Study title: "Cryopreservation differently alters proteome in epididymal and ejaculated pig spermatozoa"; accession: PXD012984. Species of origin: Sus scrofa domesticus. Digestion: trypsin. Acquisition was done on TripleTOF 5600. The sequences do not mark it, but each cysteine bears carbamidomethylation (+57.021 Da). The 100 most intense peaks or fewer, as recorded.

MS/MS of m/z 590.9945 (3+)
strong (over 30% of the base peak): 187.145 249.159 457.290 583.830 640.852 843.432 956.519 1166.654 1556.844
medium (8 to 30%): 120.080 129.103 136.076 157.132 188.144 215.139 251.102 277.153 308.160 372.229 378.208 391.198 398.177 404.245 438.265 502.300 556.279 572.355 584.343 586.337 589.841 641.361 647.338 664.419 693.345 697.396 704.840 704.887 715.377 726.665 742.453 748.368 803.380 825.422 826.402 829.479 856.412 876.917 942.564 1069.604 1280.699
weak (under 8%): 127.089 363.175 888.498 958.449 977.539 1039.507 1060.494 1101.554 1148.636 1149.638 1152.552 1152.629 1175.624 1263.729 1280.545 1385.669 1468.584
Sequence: TIYLNPLLQEEPGRK 0.99
Modified residues: none
Chemical formula: C80H131N21O24
Residues whose order the peaks leave open: T1-I2, P12-K15
Assignments: 129.10 [y1-H2O]; 136.08 [immonium Y]; 187.15 [a2]; 215.14 [b2]; 249.16 [int(IY-CO)]; 277.15 [int(IY)]; 378.21 [b3]; 391.20 [int(YLN)]; 457.29 [y4]; 583.83 [y10++]; 586.34 [y5]; 640.85 [y11++]; 697.40 [y12++]; 715.38 [y6]; 825.42 [y7-H2O]; 826.40 [y7-NH3]; 843.43 [y7]; 956.52 [y8]; 1069.60 [y9]; 1148.64 [y10-H2O]; 1149.64 [y10-NH3]; 1166.65 [y10]; 1280.70 [y11]; 1556.84 [y13]